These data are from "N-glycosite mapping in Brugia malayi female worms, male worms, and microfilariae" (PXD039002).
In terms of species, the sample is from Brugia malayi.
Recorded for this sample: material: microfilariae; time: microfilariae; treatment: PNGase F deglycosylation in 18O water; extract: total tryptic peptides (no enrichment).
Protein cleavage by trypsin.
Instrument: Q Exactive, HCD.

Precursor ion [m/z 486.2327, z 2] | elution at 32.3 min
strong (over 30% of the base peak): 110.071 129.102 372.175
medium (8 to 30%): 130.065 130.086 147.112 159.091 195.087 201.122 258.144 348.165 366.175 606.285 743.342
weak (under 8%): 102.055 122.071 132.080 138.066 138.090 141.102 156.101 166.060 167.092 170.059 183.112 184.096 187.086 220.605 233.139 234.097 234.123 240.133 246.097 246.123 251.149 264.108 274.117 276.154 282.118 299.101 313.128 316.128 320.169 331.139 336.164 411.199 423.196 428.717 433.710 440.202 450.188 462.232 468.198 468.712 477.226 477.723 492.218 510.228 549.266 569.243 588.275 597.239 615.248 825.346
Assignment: EKHDWEK, 0.80; else something unlisted, 0.20
Peak annotations:
immonium H: 110.071
y1-H2O+: 129.102
immonium W: 159.091
y1-NH3+: 130.086
y1+: 147.112
b2+: 258.144
a1+: 102.055
y2+: 276.154
b2-H2O+: 240.133
b4+: 510.228
b6+: 825.346
y3+: 462.232
b4-H2O+: 492.218
parent-H2O++: 477.226
int WE: 316.128